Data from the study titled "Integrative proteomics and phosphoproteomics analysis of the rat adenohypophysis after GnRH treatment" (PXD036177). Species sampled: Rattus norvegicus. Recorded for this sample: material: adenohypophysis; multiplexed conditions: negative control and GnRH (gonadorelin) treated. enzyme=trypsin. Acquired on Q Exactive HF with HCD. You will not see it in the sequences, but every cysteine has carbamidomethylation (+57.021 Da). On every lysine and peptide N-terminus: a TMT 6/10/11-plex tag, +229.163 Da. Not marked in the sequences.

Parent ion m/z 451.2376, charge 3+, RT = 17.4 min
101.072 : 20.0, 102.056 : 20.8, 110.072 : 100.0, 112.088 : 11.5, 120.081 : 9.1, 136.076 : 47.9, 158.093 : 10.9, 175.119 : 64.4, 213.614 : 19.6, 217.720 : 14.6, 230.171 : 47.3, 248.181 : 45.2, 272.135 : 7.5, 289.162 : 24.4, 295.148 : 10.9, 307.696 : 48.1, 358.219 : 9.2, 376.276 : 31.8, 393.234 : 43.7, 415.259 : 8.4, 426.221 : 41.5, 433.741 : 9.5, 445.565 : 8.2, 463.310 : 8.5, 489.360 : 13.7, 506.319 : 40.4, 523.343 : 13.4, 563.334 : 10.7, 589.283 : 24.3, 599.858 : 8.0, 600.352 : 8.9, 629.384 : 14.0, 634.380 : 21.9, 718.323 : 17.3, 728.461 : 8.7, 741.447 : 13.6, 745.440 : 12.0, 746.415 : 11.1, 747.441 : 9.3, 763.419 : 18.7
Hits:
1) YLQEYHNR, probability 99%
Formula: C58[13C]4H91N16[15N]O17; Monoisotopic mass: 1350.6883 Da; Precursor error: +1.9 ppm; Intensity explained: 66%; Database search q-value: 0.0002; Neutral mass: 1350.691 Da; Residues the ladder does not order: none
Fragment annotation:
101.072 : 20.0 Q immonium, 102.056 : 20.8 E immonium, 110.072 : 100.0 H immonium, 112.088 : 11.5 R-NH3 immonium, 120.081 : 9.1 unknown, 136.076 : 47.9 Y immonium, 158.093 : 10.9 y1-NH3, 175.119 : 64.4 y1, 213.614 : 19.6 y3^2+, 217.720 : 14.6 unknown, 230.171 : 47.3 intact tag, 248.181 : 45.2 unknown, 272.135 : 7.5 y2-NH3, 289.162 : 24.4 y2, 295.148 : 10.9 y4^2+, 307.696 : 48.1 unknown, 358.219 : 9.2 unknown, 376.276 : 31.8 unknown, 393.234 : 43.7 b1, 415.259 : 8.4 unknown, 426.221 : 41.5 y3, 433.741 : 9.5 unknown, 445.565 : 8.2 p-NH3^3+, 463.310 : 8.5 unknown, 489.360 : 13.7 unknown, 506.319 : 40.4 b2, 523.343 : 13.4 unknown, 563.334 : 10.7 unknown, 589.283 : 24.3 y4, 599.858 : 8.0 unknown, 600.352 : 8.9 unknown, 629.384 : 14.0 unknown, 634.380 : 21.9 b3, 718.323 : 17.3 y5, 728.461 : 8.7 unknown, 741.447 : 13.6 unknown, 745.440 : 12.0 unknown, 746.415 : 11.1 unknown, 747.441 : 9.3 unknown, 763.419 : 18.7 b4